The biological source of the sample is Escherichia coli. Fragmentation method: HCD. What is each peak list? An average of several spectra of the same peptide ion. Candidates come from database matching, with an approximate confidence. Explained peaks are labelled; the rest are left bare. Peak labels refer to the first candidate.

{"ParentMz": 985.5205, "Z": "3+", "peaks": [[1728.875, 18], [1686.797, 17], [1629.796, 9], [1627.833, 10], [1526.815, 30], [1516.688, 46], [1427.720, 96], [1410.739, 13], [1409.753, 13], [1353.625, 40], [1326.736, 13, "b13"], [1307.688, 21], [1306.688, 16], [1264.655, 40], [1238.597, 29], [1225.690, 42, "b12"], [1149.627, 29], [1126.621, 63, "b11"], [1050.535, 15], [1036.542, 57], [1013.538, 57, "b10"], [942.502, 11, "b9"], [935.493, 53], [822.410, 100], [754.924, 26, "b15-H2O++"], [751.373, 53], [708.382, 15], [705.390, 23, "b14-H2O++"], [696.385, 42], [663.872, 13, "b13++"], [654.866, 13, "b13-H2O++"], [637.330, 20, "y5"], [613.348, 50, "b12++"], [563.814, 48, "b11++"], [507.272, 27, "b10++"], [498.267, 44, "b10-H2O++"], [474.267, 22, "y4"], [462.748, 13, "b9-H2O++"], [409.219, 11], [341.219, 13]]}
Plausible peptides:
1. RLQLADGSTALVTTVYDLTLAN(deam)YGLER	50%
2. R(cit)LQLADGSTALVTTVYDLTLANYGLER	30%
3. RLQ(deam)LADGSTALVTTVYDLTLANYGLER	15%
Too few site-determining ions to place the modification firmly.
Protein match: Respiratory nitrate reductase 1 alpha chain (narG, P09152) | Species: Escherichia coli